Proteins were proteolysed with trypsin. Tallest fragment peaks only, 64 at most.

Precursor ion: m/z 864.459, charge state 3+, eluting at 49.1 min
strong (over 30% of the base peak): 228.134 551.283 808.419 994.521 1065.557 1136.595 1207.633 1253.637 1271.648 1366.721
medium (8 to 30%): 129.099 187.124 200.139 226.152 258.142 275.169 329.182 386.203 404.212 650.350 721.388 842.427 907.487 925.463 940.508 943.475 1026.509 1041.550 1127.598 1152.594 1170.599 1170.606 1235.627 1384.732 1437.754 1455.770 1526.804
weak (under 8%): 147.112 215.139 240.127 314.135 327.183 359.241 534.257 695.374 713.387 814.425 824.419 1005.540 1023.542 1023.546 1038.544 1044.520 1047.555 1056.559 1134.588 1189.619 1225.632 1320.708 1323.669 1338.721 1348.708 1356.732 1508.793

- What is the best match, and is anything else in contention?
  * NLTPKPTSTTETIAAASVSAVFEQK | 99%

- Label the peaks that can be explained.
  [(147.112, "y1"), (275.169, "y2"), (404.212, "y3"), (551.283, "y4"), (650.350, "y5"), (721.388, "y6"), (808.419, "y7"), (907.487, "y8"), (994.521, "y9"), (1065.557, "y10"), (1136.595, "y11"), (1207.633, "y12"), (1320.708, "y13"), (228.134, "b2"), (329.182, "b3"), (940.508, "b9"), (1041.550, "b10"), (1170.599, "b11"), (1271.648, "b12"), (1384.732, "b13"), (1455.770, "b14"), (1526.804, "b15"), (258.142, "y2-NH3"), (386.203, "y3-H2O"), (534.257, "y4-NH3"), (1047.555, "y10-H2O"), (1189.619, "y12-H2O"), (1023.546, "b10-H2O"), (1152.594, "b11-H2O"), (1253.637, "b12-H2O"), (1366.721, "b13-H2O"), (1437.754, "b14-H2O"), (1508.793, "b15-H2O"), (200.139, "a2"), (1356.732, "a13"), (215.139, "int. LT")]

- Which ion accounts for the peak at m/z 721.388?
  Ion: y6. m/z: 721.388. Corresponds to the last 6 residues (AVFEQK), charge 1+.

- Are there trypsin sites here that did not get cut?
  It has none.

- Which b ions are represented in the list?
  b2, b3, b9, b10, b11, b12, b13, b14 and b15.